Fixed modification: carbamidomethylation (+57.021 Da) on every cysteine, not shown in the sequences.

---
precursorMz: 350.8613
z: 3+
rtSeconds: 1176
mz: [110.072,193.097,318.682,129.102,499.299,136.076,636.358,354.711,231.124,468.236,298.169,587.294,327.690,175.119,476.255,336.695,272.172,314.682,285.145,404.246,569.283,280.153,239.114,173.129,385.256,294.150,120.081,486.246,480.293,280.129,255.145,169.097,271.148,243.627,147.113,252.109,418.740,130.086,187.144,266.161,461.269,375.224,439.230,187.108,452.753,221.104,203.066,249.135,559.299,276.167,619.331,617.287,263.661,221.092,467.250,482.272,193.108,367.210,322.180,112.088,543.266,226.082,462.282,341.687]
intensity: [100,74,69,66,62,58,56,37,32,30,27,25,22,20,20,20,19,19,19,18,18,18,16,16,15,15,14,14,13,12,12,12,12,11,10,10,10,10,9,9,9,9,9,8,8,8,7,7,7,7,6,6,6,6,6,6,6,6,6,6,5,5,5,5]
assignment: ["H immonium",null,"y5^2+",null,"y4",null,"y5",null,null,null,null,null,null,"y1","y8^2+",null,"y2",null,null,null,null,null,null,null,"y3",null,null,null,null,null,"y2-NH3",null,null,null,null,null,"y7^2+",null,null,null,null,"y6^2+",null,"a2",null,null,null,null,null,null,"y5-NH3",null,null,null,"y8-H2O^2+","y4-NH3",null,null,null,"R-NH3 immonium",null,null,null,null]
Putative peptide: VDSIHNLPR
Confidence: 0.99
Formula: C45H75N15O14 | Mass error: +0.3 ppm | Share of listed intensity explained: 35% | Bonds covered: 8 of 8 | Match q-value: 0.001

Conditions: Digestion was done with trypsin. Measurements were performed with Q Exactive HF-X as the instrument.